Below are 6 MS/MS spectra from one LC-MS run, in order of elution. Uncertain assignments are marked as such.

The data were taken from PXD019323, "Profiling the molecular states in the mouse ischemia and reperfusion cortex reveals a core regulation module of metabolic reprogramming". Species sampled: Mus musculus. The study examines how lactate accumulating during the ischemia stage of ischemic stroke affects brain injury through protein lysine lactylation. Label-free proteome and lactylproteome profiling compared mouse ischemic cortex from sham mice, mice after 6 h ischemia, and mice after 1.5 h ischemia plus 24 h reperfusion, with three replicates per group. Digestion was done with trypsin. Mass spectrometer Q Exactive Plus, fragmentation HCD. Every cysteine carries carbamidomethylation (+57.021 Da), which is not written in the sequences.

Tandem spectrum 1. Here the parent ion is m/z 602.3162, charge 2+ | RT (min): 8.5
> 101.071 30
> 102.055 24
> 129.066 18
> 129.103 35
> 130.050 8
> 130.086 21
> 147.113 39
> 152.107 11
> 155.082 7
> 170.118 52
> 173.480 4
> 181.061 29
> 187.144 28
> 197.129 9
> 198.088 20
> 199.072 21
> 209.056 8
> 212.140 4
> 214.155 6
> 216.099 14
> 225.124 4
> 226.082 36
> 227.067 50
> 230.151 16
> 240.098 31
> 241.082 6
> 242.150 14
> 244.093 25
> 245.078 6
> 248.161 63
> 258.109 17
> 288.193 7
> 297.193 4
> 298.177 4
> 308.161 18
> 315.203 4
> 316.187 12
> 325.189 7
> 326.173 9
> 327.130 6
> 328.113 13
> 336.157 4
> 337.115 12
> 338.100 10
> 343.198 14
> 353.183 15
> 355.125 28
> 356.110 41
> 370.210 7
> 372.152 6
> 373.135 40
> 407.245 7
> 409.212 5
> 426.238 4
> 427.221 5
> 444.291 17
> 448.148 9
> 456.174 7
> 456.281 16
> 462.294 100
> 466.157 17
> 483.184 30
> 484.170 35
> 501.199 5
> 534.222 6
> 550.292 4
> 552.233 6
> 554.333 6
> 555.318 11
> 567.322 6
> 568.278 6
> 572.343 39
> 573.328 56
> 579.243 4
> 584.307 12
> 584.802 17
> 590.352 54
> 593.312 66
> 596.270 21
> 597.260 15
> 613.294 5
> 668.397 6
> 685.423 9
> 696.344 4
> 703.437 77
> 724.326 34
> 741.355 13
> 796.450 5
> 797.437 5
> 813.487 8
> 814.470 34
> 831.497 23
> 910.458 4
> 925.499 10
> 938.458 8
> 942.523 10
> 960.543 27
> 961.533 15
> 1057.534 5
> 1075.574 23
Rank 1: QDEQLQK[hydroxyisobutyryl]TK [90%]
What each peak is:
| m/z | ion |
|---|---|
| 101.07 | a1 |
| 102.06 | E immonium |
| 129.10 | y1-H2O |
| 130.09 | y1-NH3 |
| 147.11 | y1 |
| 214.16 | internal-QL-CO |
| 216.10 | a2 |
| 226.08 | b2-H2O |
| 227.07 | b2-NH3 |
| 230.15 | y2-H2O |
| 240.10 | internal-EQ-H2O |
| 242.15 | internal-QL |
| 244.09 | b2 |
| 245.08 | internal-DE |
| 248.16 | y2 |
| 258.11 | internal-EQ |
| 288.19 | internal-K[hydroxyisobutyryl]T-CO |
| 298.18 | internal-K[hydroxyisobutyryl]T-H2O |
| 315.20 | internal-QK[hydroxyisobutyryl]-CO |
| 316.19 | internal-K[hydroxyisobutyryl]T |
| 343.20 | internal-QK[hydroxyisobutyryl] |
| 355.13 | b3-H2O |
| 356.11 | b3-NH3 |
| 370.21 | internal-QLQ |
| 373.14 | b3 |
| 407.25 | y6-H2O²⁺ |
| 456.28 | internal-LQK[hydroxyisobutyryl] |
| 462.29 | y3 |
| 483.18 | b4-H2O |
| 484.17 | b4-NH3 |
| 501.20 | b4 |
| 572.34 | y4-H2O |
| 573.33 | y4-NH3 |
| 590.35 | y4 |
| 593.31 | p-H2O²⁺ |
| 596.27 | b5-H2O |
| 685.42 | y5-H2O |
| 703.44 | y5 |
| 724.33 | b6-H2O |
| 813.49 | y6-H2O |
| 814.47 | y6-NH3 |
| 831.50 | y6 |
| 938.46 | b7-H2O |
| 942.52 | y7-H2O |
| 960.54 | y7 |
| 1075.57 | y8 |

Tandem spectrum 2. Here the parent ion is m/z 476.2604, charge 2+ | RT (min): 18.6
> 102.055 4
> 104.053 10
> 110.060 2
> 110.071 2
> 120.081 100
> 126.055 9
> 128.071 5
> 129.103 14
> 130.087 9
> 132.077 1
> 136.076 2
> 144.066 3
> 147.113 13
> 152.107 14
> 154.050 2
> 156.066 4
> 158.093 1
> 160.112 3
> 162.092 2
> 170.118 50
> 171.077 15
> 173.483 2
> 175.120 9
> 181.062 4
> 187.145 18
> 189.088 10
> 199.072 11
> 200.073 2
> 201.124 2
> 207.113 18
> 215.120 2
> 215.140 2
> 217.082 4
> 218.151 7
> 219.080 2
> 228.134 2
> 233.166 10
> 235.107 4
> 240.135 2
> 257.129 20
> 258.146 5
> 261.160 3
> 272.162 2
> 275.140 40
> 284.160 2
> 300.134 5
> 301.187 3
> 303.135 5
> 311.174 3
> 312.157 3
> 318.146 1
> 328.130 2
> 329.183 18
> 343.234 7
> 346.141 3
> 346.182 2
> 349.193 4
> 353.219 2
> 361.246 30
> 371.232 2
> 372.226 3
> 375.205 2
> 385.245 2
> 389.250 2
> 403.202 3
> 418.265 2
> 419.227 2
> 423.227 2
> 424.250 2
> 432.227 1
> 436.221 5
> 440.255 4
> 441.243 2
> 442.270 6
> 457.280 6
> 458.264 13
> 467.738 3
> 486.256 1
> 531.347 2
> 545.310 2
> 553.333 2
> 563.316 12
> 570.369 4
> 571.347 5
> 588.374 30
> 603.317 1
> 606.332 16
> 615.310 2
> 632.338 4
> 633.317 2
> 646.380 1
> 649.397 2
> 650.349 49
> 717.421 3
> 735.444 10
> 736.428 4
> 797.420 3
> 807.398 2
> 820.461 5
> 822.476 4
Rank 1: SFADIGK[hydroxyisobutyryl]K [70%] / other [30%]
What each peak is:
| m/z | ion |
|---|---|
| 120.08 | F immonium |
| 129.10 | y1-H2O |
| 130.09 | y1-NH3 |
| 147.11 | y1 |
| 207.11 | a2 |
| 235.11 | b2 |
| 343.23 | y2-H2O |
| 361.25 | y2 |
| 385.25 | internal-IGK[hydroxyisobutyryl] |
| 403.20 | b7²⁺ |
| 418.27 | y3 |
| 531.35 | y4 |
| 646.38 | y5 |
| 717.42 | y6 |

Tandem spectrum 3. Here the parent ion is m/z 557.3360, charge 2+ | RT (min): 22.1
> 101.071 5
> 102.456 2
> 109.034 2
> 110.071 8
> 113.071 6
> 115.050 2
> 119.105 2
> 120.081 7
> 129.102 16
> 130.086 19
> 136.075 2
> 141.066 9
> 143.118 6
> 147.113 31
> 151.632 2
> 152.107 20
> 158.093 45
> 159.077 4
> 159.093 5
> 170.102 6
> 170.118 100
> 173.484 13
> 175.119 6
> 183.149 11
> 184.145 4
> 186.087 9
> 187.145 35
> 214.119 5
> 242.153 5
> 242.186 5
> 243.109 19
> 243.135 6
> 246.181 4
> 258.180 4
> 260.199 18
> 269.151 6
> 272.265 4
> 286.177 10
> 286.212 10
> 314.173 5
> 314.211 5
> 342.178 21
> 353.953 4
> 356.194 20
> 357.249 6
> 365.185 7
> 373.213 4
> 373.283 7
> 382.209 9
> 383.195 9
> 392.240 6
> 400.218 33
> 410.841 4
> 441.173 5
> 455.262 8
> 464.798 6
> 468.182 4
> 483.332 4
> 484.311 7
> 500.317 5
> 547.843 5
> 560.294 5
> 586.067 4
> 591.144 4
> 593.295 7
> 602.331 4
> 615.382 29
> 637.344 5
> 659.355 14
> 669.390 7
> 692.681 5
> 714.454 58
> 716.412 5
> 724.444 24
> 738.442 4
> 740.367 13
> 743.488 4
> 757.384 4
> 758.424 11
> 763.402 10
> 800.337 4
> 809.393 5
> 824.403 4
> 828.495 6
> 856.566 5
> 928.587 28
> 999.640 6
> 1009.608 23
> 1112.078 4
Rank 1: NAK[hydroxyisobutyryl]VNQLLK [90%]
What each peak is:
| m/z | ion |
|---|---|
| 101.07 | Q immonium |
| 129.10 | y1-H2O |
| 130.09 | y1-NH3 |
| 147.11 | y1 |
| 158.09 | a2 |
| 186.09 | b2 |
| 242.19 | y2-H2O |
| 260.20 | y2 |
| 342.18 | internal-VNQ |
| 356.19 | internal-NQL |
| 373.28 | y3 |
| 382.21 | b3-H2O |
| 383.20 | b3-NH3 |
| 400.22 | b3 |
| 455.26 | internal-VNQL |
| 464.80 | y7²⁺ |
| 483.33 | y4-H2O |
| 484.31 | y4-NH3 |
| 500.32 | y8²⁺ |
| 615.38 | y5 |
| 714.45 | y6 |
| 928.59 | y7 |

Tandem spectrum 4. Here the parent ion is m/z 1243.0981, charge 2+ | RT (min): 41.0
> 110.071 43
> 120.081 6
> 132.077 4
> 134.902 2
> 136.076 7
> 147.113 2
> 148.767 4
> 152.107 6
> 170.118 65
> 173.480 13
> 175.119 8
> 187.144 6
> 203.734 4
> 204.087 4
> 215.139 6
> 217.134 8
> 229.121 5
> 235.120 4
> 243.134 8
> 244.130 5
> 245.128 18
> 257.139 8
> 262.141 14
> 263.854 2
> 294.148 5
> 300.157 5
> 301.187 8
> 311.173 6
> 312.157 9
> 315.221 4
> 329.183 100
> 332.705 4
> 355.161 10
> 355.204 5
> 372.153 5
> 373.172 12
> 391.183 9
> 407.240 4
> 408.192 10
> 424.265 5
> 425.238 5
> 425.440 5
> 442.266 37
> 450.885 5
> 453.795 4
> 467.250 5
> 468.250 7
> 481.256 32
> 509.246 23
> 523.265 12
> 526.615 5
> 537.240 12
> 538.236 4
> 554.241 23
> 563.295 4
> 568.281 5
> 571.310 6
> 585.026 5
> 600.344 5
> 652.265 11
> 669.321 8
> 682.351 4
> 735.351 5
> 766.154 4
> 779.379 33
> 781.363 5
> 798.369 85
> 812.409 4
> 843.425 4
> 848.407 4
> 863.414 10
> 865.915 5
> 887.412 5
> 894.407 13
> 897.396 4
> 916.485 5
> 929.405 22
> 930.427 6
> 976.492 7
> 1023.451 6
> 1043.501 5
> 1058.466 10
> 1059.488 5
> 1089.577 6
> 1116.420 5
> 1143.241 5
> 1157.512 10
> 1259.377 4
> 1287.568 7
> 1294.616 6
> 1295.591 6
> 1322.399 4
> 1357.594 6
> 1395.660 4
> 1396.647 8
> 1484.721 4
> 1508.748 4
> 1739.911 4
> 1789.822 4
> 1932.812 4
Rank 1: NK[hydroxyisobutyryl]LEGAGSATIAEVEMPFYEDK [90%]
What each peak is:
| m/z | ion |
|---|---|
| 120.08 | F immonium |
| 136.08 | Y immonium |
| 147.11 | y1 |
| 244.13 | y2-H2O |
| 262.14 | y2 |
| 300.16 | internal-LEG |
| 301.19 | a2 |
| 311.17 | b2-H2O |
| 312.16 | b2-NH3 |
| 329.18 | b2 |
| 373.17 | y3-H2O |
| 391.18 | y3 |
| 408.19 | internal-PFY |
| 425.24 | b3-NH3 |
| 442.27 | b3 |
| 554.24 | y4 |
| 571.31 | b4 |
| 652.27 | internal-PFYED |
| 682.35 | b6-NH3 |
| 798.37 | y6 |
| 843.43 | b8 |
| 929.41 | y7 |
| 1058.47 | y8 |
| 1157.51 | y9 |
| 1357.59 | y11 |

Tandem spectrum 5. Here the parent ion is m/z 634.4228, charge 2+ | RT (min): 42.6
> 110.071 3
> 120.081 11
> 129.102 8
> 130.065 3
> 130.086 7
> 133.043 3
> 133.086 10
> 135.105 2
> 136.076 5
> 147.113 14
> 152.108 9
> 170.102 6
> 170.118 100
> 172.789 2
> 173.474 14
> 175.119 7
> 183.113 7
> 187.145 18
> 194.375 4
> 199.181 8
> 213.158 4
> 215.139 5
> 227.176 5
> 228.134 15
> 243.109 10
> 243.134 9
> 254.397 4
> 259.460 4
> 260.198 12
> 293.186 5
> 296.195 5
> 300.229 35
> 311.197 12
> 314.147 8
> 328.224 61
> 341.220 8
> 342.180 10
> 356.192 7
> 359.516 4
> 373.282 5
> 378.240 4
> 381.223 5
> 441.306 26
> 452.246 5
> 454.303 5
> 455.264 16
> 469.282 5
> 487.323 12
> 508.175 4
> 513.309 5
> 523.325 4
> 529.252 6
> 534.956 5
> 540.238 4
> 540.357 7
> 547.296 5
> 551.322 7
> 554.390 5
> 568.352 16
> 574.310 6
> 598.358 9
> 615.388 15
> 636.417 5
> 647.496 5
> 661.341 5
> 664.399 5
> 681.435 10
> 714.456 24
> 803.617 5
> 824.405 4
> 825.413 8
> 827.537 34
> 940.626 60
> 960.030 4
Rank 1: LK[hydroxyisobutyryl]LLVQNILK [90%]
What each peak is:
| m/z | ion |
|---|---|
| 129.10 | y1-H2O |
| 130.09 | y1-NH3 |
| 147.11 | y1 |
| 199.18 | internal-LL-CO |
| 213.16 | internal-LV |
| 227.18 | internal-LL |
| 228.13 | internal-VQ |
| 243.11 | internal-QN |
| 260.20 | y2 |
| 300.23 | a2 |
| 311.20 | b2-NH3 |
| 328.22 | b2 |
| 341.22 | internal-LVQ |
| 342.18 | internal-VQN |
| 356.19 | internal-QNI |
| 373.28 | y3 |
| 441.31 | b3 |
| 454.30 | internal-LLVQ |
| 455.26 | internal-LVQN |
| 469.28 | internal-QNIL |
| 487.32 | y4 |
| 554.39 | b4 |
| 598.36 | y5-NH3 |
| 615.39 | y5 |
| 714.46 | y6 |
| 827.54 | y7 |
| 940.63 | y8 |

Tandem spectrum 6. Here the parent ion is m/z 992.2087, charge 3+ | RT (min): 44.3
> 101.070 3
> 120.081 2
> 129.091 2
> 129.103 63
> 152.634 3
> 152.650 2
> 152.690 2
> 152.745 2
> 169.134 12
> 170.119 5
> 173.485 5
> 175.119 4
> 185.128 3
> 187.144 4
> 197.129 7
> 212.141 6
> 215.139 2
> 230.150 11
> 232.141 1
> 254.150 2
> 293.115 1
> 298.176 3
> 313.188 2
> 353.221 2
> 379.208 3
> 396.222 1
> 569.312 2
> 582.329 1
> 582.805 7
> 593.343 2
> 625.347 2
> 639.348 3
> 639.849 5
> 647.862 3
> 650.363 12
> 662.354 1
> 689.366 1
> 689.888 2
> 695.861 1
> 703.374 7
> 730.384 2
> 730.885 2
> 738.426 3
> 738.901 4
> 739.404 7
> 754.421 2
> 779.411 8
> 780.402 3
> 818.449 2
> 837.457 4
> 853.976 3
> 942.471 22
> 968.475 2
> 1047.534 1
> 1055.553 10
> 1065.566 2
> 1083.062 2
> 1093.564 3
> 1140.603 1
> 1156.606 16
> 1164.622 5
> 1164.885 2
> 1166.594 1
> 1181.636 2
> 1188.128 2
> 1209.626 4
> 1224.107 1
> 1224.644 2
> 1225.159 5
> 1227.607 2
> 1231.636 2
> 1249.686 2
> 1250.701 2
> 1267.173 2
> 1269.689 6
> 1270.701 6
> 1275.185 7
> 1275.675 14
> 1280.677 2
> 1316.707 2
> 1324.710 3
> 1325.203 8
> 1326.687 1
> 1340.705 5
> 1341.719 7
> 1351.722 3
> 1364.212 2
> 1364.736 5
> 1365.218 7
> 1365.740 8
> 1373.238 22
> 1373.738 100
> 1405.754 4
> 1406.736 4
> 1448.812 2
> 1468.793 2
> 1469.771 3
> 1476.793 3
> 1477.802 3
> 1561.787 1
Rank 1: TKPVTGNLRPEEALQALTIYEGK[hydroxyisobutyryl]FGR [90%]
What each peak is:
| m/z | ion |
|---|---|
| 101.07 | Q immonium |
| 120.08 | F immonium |
| 175.12 | y1 |
| 212.14 | b2-H2O |
| 230.15 | b2 |
| 232.14 | y2 |
| 298.18 | internal-PVT |
| 313.19 | internal-ALQ |
| 379.21 | y3 |
| 582.33 | internal-PVTGNL |
| 593.34 | y4 |
| 650.36 | y5 |
| 662.35 | y11-NH3²⁺ |
| 779.41 | y6 |
| 818.45 | y14-NH3²⁺ |
| 942.47 | y7 |
| 1055.55 | y8 |
| 1156.61 | y9 |
| 1224.64 | y21²⁺ |
| 1269.69 | y10 |
| 1270.70 | y10 M+1 |
| 1275.19 | y22²⁺ |
| 1324.71 | y23²⁺ |
| 1325.20 | y23²⁺ M+1 |
| 1364.74 | y24-NH3²⁺ |
| 1373.24 | y24²⁺ |
| 1468.79 | y12 |